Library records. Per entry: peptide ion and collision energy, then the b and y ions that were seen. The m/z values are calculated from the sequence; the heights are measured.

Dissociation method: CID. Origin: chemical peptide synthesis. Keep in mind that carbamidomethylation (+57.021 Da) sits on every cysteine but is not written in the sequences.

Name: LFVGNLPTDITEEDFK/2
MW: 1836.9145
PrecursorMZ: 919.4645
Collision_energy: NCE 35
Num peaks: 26
294.1812 2 y2
360.2282 1 b3
409.2082 1 y3
531.2925 3 b5
538.2507 3 y4
597.7798 1 y10++
644.3766 12 b6
654.3219 1 y11++
667.2933 3 y5
739.8541 2 y13++
768.3410 12 y6
789.3883 20 y14++
862.9225 2 y15++
881.4251 4 y7
957.5040 2 b9
996.4520 3 y8
1070.5880 4 b10
1097.4998 2 y9
1194.5525 100 y10
1300.6783 1 b12
1307.6366 8 y11
1421.6794 4 y12
1429.7209 1 b13
1478.7009 9 y13
1544.7479 2 b14
1577.7693 2 y14

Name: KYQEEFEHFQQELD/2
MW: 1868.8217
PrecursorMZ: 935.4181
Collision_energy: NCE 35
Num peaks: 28
292.1656 1 b2
504.2300 2 y4
546.2433 2 b8++
549.2667 1 b4
619.7775 1 b9++
632.2886 2 y5
661.2884 2 y10++
678.3093 4 b5
683.8068 4 b10++
725.8097 1 y11++
747.8361 24 b11++
779.3570 4 y6
789.8390 3 y12++
812.3574 68 b12++
825.3777 5 b6
868.8994 100 b13++
871.3707 4 y13++
916.4159 10 y7
954.4203 8 b7
1045.4585 4 y8
1091.4792 15 b8
1192.5270 5 y9
1238.5476 14 b9
1321.5696 3 y10
1366.6062 13 b10
1450.6121 2 y11
1494.6648 2 b11
1741.7340 1 y13

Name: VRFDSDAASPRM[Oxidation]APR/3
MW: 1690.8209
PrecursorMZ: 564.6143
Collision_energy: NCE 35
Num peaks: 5
486.7558 100 y9++
518.2722 11 b4
587.7853 16 y11++
718.8330 16 y13++
720.3311 63 b6

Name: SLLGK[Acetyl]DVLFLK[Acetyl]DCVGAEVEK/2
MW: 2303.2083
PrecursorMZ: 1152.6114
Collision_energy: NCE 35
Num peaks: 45
371.2289 2 b4
375.2238 9 y3
504.2664 14 y4
541.3344 5 b5
564.8368 1 b10++
575.3035 14 y5
588.7819 2 y10++
632.3250 55 y6
645.3239 1 y11++
656.3614 7 b6
707.4030 2 b12++
731.3934 14 y7
755.4298 14 b7
775.4001 3 y13++
787.4183 4 b13++
836.9526 3 b14++
865.4633 2 b15++
868.5139 21 b8
882.4478 3 y15++
891.4241 29 y8
900.9819 9 b16++
965.5032 3 b17++
967.5006 6 y16++
996.0114 12 y17++
1006.4510 98 y9
1015.5823 34 b9
1052.5533 23 y18++
1079.5587 11 b19++
1109.0955 16 y19++
1128.6664 31 b10
1176.5565 86 y10
1289.6406 81 y11
1298.7719 30 b11
1413.7988 14 b12
1436.7090 100 y12
1549.7931 51 y13
1573.8295 7 b13
1648.8615 13 y14
1672.8978 20 b14
1729.9193 6 b15
1763.8884 17 y15
1800.9564 7 b16
1929.9990 8 b17
1933.9939 1 y16
1991.0154 1 y17

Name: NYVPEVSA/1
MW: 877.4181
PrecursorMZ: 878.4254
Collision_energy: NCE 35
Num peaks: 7
276.1554 1 y3
377.1819 6 b3
502.2508 100 y5
601.3192 8 y6
603.2773 3 b5
702.3457 43 b6
789.3777 12 b7

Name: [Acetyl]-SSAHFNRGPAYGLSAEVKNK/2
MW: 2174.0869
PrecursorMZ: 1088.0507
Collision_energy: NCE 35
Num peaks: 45
389.2507 8 y3
425.1779 16 b4
488.3191 14 y4
534.2545 6 b10++
554.8035 1 y10++
572.2463 12 b5
615.7861 10 b11++
617.3617 5 y5
644.2969 26 b12++
686.2892 12 b6
688.3988 8 y6
700.8389 29 b13++
744.3549 10 b14++
745.4097 10 y14++
775.4308 13 y7
779.8735 11 b15++
802.4312 1 y15++
842.3904 25 b7
844.3948 100 b16++
875.9654 8 y16++
888.5149 4 y8
893.9290 49 b17++
899.4119 13 b8
944.4948 14 y17++
945.5364 24 y9
957.9765 22 b18++
980.0134 4 y18++
996.4646 4 b9
1014.9979 83 b19++
1067.5017 23 b10
1108.5997 9 y10
1179.6368 1 y11
1230.5651 39 b11
1276.6896 7 y12
1287.5865 11 b12
1333.7111 14 y13
1400.6705 28 b13
1487.7026 6 b14
1489.8121 5 y14
1558.7397 13 b15
1603.8551 6 y15
1687.7823 36 b16
1750.9235 5 y16
1786.8507 24 b17
1914.9457 7 b18

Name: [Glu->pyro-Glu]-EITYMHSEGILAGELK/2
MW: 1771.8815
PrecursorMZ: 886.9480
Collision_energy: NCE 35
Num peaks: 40
260.1969 6 y2
326.1711 14 b3
389.2395 5 y3
400.7475 4 y8++
446.2609 18 y4
465.2687 14 y9++
487.2078 3 b8++
489.2344 29 b4
508.7848 2 y10++
515.7186 3 b9++
517.2980 24 y5
572.2606 6 b10++
577.3142 35 y11++
620.2748 11 b5
628.8026 6 b11++
630.3821 35 y6
642.8345 10 y12++
664.3212 4 b12++
692.8319 6 b13++
724.3661 9 y13++
743.4662 11 y7
757.3338 43 b6
774.8900 29 y14++
800.4876 50 y8
813.8953 16 b15++
831.4320 64 y15++
844.3658 34 b7
929.5302 26 y9
973.4084 27 b8
1016.5623 100 y10
1030.4298 13 b9
1143.5139 40 b10
1153.6212 80 y11
1256.5980 23 b11
1284.6616 23 y12
1327.6351 21 b12
1384.6566 5 b13
1447.7250 2 y13
1513.6991 26 b14
1626.7832 16 b15